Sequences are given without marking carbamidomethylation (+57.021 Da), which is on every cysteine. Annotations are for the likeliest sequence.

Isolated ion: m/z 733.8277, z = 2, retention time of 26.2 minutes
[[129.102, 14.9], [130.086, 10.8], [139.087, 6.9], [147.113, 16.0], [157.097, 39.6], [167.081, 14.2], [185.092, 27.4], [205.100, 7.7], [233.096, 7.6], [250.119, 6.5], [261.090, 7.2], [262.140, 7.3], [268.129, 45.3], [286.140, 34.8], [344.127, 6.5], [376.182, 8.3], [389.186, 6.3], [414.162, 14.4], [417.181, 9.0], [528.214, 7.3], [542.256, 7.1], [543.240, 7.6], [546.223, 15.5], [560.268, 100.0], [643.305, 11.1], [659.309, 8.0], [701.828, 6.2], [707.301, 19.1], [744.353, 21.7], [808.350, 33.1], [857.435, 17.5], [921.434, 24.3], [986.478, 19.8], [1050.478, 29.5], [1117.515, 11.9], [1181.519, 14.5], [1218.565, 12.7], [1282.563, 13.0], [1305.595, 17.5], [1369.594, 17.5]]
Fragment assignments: [(147.11, "y1 +K"), (262.14, "y2 +D"), (376.18, "y3 +N"), (560.27, "y5 +PS"), (707.30, "y6 +M[+15.9949]"), (808.35, "y7 +T"), (921.43, "y8 +L"), (1050.48, "y9 +E"), (1181.52, "y10 +M"), (1282.56, "y11 +T"), (1369.59, "y12 +S"), (185.09, "b2 +PS"), (286.14, "b3 +T"), (417.18, "b4 +M"), (546.22, "b5 +E"), (659.31, "b6 +L"), (129.10, "y1-H2O"), (130.09, "y1-NH3"), (542.26, "y5-H2O"), (543.24, "y5-NH3"), (643.31, "y6-CH4SO"), (744.35, "y7-CH4SO"), (857.44, "y8-CH4SO"), (986.48, "y9-CH4SO"), (1117.52, "y10-CH4SO"), (1218.57, "y11-CH4SO"), (1305.60, "y12-CH4SO"), (167.08, "b2-H2O"), (268.13, "b3-H2O"), (528.21, "b5-H2O"), (157.10, "a2"), (389.19, "a4"), (701.83, "p-CH4SO++"), (205.10, "internal TM-CO"), (233.10, "internal TM"), (261.09, "internal ME"), (414.16, "internal PSND")]
Sequence: PSTMELTM[+15.9949]PSNDK, probability 99%
Modified residues: oxidation on M8 | Monoisotopic mass: 1465.6429 Da | Mass error: -1.4 ppm | Intensity explained: 97% | Cleavages seen: 11 of 12

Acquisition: The biological source of the sample is Prevotella intermedia ATCC 25611 = DSM 20706. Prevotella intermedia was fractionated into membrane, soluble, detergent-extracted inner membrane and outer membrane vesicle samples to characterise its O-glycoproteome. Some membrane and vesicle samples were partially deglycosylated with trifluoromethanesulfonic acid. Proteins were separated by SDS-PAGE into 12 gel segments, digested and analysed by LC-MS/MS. Proteins were digested with trypsin. Mass spectrometer: Orbitrap Fusion Lumos.